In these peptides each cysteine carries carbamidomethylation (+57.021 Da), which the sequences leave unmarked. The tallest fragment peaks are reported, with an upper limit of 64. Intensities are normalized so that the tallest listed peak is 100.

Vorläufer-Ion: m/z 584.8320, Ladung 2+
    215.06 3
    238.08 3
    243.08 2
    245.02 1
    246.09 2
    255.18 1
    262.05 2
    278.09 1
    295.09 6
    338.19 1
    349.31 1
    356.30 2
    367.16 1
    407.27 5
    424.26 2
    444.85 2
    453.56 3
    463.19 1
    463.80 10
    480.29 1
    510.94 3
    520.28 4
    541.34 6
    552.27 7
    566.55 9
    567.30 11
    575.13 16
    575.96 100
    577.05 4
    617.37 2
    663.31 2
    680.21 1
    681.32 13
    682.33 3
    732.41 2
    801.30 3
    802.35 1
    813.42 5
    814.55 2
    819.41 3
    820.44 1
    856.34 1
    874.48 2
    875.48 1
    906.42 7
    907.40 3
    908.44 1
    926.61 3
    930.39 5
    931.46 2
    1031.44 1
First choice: EILK[+4.0251]EQENR[+6.0201] 99%
Precursor error: +0.1 ppm
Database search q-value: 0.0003
Source protein: Parkinson disease protein 7 (PARK7, Q99497)
Location: 90-98
Measured neutral mass: 1167.649 Da
Stretches of unproven order: N8-R9
What each peak is:
215.06,a2
295.09,y2
424.26,y3
463.80,y7^2
520.28,y8^2
552.27,y4
575.96,precursor-H2O^2
617.37,b5
681.32,y5
682.33,y5+i
813.42,y6
814.55,y6+i
874.48,b7
875.48,b7+i
926.61,y7

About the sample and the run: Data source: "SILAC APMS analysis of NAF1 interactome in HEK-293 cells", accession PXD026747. organism=Homo sapiens. Sample conditions: strain: Flp-In T-REx 293; material: cells; time: 3 h induction. The digest was prepared with trypsin. The instrument was LTQ Orbitrap Elite. Low-resolution MS/MS; allow 0.5 m/z on fragment masses.